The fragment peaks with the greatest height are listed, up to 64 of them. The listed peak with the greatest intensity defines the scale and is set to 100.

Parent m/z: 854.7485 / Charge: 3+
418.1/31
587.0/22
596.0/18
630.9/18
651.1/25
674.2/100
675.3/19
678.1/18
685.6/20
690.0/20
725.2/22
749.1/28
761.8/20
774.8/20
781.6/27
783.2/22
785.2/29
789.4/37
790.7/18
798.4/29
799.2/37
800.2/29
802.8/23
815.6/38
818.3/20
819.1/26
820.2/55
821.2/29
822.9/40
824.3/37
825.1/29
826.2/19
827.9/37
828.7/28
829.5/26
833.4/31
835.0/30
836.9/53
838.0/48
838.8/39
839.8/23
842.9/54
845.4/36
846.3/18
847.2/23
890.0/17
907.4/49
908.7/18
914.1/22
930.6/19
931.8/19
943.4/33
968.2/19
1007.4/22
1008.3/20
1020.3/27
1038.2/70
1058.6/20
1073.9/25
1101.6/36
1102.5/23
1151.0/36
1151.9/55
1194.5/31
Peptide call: LYNFISQNSAELQSFAAEMGVSR, probability 0.60
Peak assignments:
y4: 418.1
b14-H2O++: 789.4
b14++: 798.4
y8: 820.2
y8 13C: 821.2
b16++: 907.4
b17++: 943.4
b18++: 1007.4
b20++: 1101.6
b21++: 1151.0
b22++: 1194.5

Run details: Enzyme used for proteolysis: trypsin. Fragmentation = CID. Fragment masses are of low resolution, good to about 0.5 m/z.